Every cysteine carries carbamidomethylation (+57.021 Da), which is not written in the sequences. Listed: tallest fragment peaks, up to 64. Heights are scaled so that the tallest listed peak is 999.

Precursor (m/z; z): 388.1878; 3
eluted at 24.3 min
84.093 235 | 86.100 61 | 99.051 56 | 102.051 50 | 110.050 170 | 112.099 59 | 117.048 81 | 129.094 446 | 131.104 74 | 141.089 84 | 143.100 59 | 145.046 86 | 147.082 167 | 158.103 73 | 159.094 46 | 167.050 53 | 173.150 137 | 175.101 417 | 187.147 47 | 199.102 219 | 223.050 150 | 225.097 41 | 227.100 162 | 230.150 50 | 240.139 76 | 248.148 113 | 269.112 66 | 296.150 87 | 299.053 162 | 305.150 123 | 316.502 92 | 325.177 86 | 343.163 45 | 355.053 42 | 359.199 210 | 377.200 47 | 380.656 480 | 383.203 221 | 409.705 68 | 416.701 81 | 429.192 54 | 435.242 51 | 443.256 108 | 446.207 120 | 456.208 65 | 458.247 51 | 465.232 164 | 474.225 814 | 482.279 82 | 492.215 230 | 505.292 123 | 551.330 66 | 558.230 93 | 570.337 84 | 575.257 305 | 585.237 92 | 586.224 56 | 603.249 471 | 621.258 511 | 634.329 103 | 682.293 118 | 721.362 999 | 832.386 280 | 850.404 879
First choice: GSAPESEKETK
Confidence: confident, 98%
Elemental formula: C47H79N13O21
Monoisotopic mass: 1161.5513 Da
Explained intensity: 23%
Bond coverage: 5 of 10
Protein match: Mast cell carboxypeptidase A (CPA3, P15088)
Protein's organism: Homo sapiens
Fragment matches:
377.200 y3
505.292 y4
634.329 y5
721.362 y6
850.404 y7
230.150 y2-H2O
832.386 y7-H2O
416.701 y7-H2O(2+)

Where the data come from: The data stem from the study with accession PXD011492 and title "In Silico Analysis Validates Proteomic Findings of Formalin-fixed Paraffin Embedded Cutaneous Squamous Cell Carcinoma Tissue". Sampled organism(s): Homo sapiens. The protease here was trypsin. The instrument used was LTQ Orbitrap.